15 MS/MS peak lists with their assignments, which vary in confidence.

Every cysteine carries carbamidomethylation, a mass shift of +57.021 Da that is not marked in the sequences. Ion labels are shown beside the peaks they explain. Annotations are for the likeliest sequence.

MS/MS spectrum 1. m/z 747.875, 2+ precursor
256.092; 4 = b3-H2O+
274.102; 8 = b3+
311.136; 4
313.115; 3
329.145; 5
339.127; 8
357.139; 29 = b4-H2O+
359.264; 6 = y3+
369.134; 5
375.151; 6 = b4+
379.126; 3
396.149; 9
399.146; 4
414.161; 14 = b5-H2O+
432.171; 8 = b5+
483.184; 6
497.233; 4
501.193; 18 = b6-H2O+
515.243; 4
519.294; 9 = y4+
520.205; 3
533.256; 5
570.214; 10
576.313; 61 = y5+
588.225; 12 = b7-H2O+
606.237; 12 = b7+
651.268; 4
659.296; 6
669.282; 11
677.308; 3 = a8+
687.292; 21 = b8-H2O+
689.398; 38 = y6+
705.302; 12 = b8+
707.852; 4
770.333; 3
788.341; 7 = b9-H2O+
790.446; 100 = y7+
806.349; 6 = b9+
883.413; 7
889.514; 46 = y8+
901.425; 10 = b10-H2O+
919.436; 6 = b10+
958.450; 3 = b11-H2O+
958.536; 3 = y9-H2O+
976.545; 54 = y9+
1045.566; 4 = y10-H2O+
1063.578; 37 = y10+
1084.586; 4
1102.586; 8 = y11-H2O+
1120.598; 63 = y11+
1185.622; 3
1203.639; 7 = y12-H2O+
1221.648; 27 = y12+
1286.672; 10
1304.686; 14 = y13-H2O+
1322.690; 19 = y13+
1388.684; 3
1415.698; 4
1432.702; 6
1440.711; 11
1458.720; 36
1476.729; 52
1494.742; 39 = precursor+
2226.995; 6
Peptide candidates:
- GDTTGSSVTLGCLVK, 0.99
Modified residues: only the fixed ones
Elemental formula: C61H107N17O24S
Measured neutral mass: 1493.735 Da

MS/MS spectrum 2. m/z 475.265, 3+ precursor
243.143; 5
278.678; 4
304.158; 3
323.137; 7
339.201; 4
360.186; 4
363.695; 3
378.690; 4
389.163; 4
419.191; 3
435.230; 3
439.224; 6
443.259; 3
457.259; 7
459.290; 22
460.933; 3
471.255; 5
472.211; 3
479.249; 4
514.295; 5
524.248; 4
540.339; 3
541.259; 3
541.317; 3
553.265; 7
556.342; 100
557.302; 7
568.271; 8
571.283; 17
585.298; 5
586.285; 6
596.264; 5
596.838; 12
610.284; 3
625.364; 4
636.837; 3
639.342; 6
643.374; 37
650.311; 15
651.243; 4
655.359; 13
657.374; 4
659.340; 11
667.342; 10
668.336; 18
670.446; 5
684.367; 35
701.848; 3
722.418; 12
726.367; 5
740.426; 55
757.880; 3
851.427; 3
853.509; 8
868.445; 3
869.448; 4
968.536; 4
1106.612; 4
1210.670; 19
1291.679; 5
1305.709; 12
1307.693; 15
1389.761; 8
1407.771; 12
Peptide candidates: unknown
Measured neutral mass: 1422.773 Da

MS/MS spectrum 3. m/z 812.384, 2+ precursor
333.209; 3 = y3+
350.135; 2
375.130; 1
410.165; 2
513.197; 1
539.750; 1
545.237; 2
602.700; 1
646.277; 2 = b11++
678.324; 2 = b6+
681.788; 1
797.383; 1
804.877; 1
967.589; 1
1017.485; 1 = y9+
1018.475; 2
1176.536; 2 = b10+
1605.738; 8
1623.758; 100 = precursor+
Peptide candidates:
- KSNNYATYYADSVK, 0.80
- something else, 0.20
Measured neutral mass: 1622.753 Da

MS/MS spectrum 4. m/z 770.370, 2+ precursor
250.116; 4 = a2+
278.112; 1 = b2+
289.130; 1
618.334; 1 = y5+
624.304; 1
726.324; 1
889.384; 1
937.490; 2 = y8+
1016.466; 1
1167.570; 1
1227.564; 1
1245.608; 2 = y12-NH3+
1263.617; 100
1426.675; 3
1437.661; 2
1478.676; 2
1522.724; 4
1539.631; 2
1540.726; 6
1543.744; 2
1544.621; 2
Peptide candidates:
- NYPNGGFTAEQITK, 0.60
- something else, 0.40
Measured neutral mass: 1538.725 Da

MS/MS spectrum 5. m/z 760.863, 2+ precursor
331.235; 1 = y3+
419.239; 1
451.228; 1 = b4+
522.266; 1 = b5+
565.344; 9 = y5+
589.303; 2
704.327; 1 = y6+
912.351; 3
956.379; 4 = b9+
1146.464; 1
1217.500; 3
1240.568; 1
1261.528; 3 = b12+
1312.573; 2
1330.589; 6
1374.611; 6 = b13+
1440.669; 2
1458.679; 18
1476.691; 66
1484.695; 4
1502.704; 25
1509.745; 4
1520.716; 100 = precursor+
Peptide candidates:
- HVVDATHGDPHALK and an aluminium ion in place of three protons (+23.958 Da), position not fixed by the fragments, 0.40
- something else, 0.60
Measured neutral mass: 1519.711 Da

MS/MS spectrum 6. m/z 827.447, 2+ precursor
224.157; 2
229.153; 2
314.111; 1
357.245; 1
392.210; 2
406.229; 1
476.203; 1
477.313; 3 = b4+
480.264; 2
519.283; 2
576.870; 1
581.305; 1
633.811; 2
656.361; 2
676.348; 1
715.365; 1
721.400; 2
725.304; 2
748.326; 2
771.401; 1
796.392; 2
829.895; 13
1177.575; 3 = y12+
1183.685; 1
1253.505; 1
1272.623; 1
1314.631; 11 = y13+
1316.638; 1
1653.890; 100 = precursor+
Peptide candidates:
- LLIHSGSTLQSGTPSR, 0.60
- something else, 0.40
Measured neutral mass: 1652.879 Da

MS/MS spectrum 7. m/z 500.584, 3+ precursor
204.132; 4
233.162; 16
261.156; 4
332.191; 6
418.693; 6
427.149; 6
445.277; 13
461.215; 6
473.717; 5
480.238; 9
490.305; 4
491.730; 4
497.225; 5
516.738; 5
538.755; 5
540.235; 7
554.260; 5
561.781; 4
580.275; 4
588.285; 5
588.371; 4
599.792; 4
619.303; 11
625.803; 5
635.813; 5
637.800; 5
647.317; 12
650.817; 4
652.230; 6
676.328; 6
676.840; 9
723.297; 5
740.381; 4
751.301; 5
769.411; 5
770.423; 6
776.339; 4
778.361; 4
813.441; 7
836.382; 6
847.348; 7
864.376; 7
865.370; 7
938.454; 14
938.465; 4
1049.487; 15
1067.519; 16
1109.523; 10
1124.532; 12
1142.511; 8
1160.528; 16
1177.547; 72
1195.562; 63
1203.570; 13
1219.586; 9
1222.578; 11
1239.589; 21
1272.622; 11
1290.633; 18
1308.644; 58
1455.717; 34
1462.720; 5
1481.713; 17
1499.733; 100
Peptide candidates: none found
Measured neutral mass: 1498.730 Da

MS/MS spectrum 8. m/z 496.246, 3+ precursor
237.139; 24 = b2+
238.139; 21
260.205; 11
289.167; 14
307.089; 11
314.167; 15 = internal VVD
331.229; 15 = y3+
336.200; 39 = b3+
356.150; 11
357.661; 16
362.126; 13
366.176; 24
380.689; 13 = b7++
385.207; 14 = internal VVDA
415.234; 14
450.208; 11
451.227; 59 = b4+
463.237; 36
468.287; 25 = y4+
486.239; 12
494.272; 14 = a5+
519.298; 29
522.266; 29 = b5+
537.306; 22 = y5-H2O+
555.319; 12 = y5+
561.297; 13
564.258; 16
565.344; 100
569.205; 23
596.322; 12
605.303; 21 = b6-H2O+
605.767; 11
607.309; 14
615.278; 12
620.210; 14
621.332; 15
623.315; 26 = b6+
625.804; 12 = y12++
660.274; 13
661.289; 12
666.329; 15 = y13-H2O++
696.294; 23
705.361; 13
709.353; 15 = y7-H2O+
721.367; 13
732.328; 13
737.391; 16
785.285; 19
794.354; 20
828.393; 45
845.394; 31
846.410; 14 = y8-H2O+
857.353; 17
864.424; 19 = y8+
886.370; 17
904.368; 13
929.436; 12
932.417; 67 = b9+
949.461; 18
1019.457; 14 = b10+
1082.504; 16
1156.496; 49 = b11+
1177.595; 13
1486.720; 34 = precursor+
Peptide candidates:
- HVVDATHGDSHALK, 0.75
- something else, 0.25
Measured neutral mass: 1485.716 Da

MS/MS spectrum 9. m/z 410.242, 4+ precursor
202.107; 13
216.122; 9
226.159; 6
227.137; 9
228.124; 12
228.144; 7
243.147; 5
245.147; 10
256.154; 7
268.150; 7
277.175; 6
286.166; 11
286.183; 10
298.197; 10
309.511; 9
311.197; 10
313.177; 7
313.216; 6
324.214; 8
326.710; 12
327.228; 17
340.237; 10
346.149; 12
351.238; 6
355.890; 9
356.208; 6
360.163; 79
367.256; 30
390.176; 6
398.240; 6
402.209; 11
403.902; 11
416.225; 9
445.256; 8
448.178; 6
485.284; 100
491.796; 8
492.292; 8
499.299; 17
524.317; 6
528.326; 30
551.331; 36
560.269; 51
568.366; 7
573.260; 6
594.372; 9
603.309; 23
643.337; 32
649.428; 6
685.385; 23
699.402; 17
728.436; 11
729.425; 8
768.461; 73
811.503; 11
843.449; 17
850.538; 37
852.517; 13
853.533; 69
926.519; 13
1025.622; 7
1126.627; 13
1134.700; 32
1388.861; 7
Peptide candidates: no confident match
Measured neutral mass: 1636.939 Da

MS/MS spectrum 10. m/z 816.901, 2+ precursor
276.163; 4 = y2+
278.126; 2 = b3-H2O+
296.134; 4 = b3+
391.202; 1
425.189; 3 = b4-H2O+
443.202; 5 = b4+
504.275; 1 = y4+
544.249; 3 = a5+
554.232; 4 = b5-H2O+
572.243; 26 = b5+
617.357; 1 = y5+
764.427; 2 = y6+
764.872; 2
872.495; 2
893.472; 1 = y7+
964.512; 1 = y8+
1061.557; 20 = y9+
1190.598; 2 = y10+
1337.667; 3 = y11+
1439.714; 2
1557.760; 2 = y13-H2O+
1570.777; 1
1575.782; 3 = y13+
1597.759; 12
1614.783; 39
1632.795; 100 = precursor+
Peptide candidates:
- GHTFEPAEFIIDTR, 0.99
Modified residues: none
Elemental formula: C74H109N19O23
Measured neutral mass: 1631.787 Da

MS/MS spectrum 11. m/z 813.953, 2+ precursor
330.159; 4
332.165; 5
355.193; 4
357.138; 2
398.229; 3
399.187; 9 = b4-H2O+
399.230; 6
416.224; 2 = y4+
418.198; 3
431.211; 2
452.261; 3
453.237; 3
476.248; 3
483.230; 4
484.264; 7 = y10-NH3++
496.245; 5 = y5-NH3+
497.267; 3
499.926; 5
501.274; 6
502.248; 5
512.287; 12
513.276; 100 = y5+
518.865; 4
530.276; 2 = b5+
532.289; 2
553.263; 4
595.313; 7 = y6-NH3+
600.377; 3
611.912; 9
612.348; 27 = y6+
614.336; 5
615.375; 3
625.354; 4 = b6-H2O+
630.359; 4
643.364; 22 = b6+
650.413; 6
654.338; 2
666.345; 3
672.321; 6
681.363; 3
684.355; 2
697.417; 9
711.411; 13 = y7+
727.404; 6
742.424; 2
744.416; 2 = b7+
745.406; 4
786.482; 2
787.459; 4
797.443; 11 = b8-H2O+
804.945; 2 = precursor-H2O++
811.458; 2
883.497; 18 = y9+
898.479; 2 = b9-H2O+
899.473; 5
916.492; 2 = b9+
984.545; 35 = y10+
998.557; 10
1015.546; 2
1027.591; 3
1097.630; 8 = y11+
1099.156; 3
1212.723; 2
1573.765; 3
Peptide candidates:
- TDLSLLTATVVPPSGR, 0.90
Modified residues: none
Elemental formula: C71H123N19O24
Measured neutral mass: 1625.891 Da

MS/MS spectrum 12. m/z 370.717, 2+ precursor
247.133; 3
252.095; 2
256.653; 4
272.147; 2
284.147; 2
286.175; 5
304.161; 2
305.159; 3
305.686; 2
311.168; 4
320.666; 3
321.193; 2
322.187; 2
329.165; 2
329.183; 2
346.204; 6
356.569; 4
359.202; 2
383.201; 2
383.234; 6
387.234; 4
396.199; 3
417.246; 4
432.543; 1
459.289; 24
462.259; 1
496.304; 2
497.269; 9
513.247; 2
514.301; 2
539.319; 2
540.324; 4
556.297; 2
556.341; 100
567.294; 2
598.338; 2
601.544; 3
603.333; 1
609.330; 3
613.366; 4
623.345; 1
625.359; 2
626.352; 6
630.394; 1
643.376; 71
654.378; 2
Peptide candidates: no reliable match
Measured neutral mass: 739.419 Da

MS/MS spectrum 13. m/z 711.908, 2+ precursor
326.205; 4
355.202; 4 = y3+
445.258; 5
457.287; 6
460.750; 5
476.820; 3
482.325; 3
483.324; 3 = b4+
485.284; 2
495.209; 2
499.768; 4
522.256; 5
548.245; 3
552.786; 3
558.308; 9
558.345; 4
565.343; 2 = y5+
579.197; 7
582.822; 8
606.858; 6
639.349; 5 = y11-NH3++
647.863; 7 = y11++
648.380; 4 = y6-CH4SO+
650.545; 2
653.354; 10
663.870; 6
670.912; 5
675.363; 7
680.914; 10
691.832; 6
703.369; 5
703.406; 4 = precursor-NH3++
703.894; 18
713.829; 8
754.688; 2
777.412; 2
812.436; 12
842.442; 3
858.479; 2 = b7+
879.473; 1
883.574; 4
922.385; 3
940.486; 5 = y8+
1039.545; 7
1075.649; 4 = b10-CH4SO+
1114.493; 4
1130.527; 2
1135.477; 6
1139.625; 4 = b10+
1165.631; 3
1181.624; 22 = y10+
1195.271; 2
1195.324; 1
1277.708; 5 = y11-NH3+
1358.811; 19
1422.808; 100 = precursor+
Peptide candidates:
- KLQLVEM[Oxidation]PLAHK, 0.55
- something else, 0.45
Measured neutral mass: 1421.801 Da

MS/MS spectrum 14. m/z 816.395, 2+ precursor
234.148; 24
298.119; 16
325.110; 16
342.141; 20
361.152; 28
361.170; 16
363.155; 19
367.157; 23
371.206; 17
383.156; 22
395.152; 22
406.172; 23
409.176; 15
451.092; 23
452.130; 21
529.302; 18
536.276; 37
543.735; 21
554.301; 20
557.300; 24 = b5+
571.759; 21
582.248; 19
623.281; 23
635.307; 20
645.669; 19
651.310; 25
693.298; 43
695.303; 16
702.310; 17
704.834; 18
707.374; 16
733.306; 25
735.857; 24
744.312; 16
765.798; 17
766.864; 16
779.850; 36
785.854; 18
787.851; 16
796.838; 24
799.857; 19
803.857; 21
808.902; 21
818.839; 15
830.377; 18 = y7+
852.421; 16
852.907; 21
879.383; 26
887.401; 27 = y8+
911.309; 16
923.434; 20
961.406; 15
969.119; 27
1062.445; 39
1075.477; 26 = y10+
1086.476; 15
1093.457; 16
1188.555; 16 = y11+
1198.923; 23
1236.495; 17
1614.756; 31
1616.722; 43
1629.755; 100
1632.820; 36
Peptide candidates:
- WVASISTGGGNTYYR, 0.50
- something else, 0.50
Measured neutral mass: 1630.775 Da

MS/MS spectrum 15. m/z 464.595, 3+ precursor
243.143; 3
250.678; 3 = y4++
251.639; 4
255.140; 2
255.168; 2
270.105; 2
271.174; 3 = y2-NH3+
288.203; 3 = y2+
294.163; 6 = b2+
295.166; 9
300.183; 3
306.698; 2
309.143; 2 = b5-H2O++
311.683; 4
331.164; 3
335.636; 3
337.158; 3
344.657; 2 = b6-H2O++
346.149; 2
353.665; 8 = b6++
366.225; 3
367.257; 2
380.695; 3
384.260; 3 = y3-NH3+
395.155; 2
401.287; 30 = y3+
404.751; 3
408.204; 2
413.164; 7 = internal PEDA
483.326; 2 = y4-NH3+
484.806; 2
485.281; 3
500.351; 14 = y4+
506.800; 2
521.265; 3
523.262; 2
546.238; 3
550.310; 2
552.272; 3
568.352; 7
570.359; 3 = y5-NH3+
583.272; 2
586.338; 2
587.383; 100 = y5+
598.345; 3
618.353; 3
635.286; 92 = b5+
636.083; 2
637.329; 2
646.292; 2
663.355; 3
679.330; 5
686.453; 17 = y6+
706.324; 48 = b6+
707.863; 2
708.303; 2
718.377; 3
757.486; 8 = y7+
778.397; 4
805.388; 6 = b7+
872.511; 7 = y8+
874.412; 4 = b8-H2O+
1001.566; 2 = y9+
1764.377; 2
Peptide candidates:
- RHPEDAVSVLLR, 0.75
- something else, 0.25
Measured neutral mass: 1390.763 Da

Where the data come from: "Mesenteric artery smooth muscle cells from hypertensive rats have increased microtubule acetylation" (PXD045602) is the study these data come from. The sample was taken from Rattus norvegicus. Protease: trypsin. Instrument = timsTOF Pro. Fragments with a clear isotope pattern were recalculated as singly charged ions.